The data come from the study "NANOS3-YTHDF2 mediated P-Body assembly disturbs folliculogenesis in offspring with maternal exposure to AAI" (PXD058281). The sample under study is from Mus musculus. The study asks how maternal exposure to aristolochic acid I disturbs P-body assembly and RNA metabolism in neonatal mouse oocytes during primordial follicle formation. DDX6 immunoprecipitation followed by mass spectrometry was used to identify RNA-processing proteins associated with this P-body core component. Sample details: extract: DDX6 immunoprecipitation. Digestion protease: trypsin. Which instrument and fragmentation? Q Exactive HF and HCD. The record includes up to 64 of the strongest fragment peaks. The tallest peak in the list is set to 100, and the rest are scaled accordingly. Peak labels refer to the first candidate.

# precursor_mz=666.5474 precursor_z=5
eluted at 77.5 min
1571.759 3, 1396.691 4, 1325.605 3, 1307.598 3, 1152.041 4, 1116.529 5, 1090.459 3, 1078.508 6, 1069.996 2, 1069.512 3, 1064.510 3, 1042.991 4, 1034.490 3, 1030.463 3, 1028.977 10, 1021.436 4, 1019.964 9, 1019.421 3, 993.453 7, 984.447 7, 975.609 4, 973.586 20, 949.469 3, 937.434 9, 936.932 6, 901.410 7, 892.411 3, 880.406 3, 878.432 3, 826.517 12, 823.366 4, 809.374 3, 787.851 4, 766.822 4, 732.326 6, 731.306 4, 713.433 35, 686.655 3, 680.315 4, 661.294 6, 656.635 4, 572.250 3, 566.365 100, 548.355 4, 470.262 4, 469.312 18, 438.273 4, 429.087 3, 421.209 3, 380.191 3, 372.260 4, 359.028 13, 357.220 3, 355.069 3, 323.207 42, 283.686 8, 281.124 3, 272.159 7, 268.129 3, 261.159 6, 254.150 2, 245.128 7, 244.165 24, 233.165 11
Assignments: y2+ +PK (244.165); y3+ +K (372.260); y4+ +P (469.312); y5+ +P (566.365); y5++ (283.686); y6+ +F (713.433); y6++ (357.220); y7+ +I (826.517); y8+ +F (973.586); b3+ +TVA (272.159); b3-H2O+ (254.150); int(FI-CO) (233.165); int(FP) (245.128); int(FI) (261.159); int(PPK) (323.207); int(PSTC(+57.02)SK) (661.294)
Leading candidate: TVAPSTC(+57.02)SKPTC(+57.02)PPPELLGGPSVFIFPPKPK with a sodium ion in place of a proton (+21.982 Da); the site is not settled [40%]; else none of these [60%]
Neutral mass: 3327.701 Da